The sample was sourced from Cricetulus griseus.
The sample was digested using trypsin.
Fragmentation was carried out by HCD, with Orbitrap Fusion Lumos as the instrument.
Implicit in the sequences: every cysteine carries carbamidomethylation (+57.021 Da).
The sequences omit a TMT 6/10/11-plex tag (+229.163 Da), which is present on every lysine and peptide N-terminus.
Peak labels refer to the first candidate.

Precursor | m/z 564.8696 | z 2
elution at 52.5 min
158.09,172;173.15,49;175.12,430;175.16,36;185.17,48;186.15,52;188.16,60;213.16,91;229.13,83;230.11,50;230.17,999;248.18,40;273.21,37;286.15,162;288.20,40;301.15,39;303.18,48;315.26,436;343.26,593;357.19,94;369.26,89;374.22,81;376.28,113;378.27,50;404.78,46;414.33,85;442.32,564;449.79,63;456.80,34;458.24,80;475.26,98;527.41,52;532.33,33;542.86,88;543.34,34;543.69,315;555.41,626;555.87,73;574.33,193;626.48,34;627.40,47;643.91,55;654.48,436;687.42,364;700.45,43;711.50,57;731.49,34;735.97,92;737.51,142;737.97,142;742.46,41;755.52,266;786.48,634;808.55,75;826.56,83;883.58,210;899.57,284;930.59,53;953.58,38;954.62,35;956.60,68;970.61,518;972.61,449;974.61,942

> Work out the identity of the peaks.
175.12 y1, 303.18 y3, 374.22 y4, 475.26 y5, 574.33 y6, 687.42 y7, 786.48 y8, 343.26 b1, 442.32 b2, 555.41 b3, 654.48 b4, 755.52 b5, 826.56 b6, 883.58 b7, 954.62 b8, 158.09 y1-NH3, 229.13 y2-NH3, 286.15 y3-NH3, 357.19 y4-NH3, 458.24 y5-NH3, 737.51 b5-H2O, 808.55 b6-H2O, 315.26 a1, 414.33 a2, 527.41 a3, 626.48 a4, 555.87 precursor-H2O^2, 185.17 VI-CO internal, 213.16 VI internal, 230.11 TAG internal, 301.15 TAGA internal, 230.17 whole tag

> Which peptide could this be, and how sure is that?
1. LVIVTAGAR | 98%

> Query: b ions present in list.
b1, b2, b3, b4, b5, b6, b7 and b8.

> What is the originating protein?
L-lactate dehydrogenase (I79_017480, G3I255), residues 120 to 128; it is shared, with other genes numbering 6.

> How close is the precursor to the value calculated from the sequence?
The calculated value is m/z 564.8687, and the resulting error is +1.5 ppm.

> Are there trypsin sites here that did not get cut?
Missed sites: 0.